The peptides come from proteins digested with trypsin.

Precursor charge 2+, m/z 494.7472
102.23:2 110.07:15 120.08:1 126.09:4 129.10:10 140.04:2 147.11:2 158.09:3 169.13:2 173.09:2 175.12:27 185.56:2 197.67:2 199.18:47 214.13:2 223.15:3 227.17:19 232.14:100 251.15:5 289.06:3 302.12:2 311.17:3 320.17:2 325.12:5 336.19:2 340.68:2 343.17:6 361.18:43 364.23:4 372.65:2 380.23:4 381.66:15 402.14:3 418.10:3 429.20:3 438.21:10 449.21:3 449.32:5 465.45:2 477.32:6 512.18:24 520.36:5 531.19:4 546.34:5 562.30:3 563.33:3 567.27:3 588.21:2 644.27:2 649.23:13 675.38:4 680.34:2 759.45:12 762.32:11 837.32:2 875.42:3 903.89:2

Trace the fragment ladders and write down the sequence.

Precursor m/z = 494.7472, charge = 2+, neutral mass = 987.480 Da.

For the y series, read from the C-terminus and start from water plus a proton (19.018):
y1 175.12: +156.10 = R
y2 232.14: +57.02 = G
y3 361.18: +129.04 = E
y4 512.18: +151.00 = C(+47.98)
y5 649.23: +137.05 = H
y6 762.32: +113.09 = L/I
Whole peptide (MH+) minus the last y ion: 226.17 = a mass that would fit L/I + L/I

Start at 1.007 (a proton) and follow the b series from the N-terminus:
b2 227.17: +226.16 = a mass that would fit L/I + L/I
b4 477.32: +250.15 = a gap (could be H + L/I, in either order)

The steps fix {226.16}LHC(triox)EGR, where a mass stands for residues that they leave open. Leu and Ile weigh the same, so both are written L.

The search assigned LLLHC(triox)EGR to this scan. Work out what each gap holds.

The gap of 226.16 is LL, calculated 226.168.
Whole peptide: calculated 987.481 Da, measured 987.480.

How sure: 0.90
Identified fragments: 232.14 -> y2; 199.18 -> a2; 361.18 -> y3; 175.12 -> y1; 512.18 -> y4; 227.17 -> b2; 381.66 -> y6^2; 110.07 -> Imm-H; 649.23 -> y5; 762.32 -> y6; 438.21 -> y7^2; 343.17 -> y3-18; 477.32 -> b4; 449.32 -> a4; 325.12 -> y5^2; 251.15 -> internal LH; 531.19 -> internal LHC(triox)E; 364.23 -> internal LLH; 158.09 -> y1-17; 402.14 -> internal LHC(triox); 418.10 -> internal HC(triox)E; 289.06 -> internal HC(triox); 223.15 -> internal LH-28; 429.20 -> y7-18^2; 214.13 -> y2-18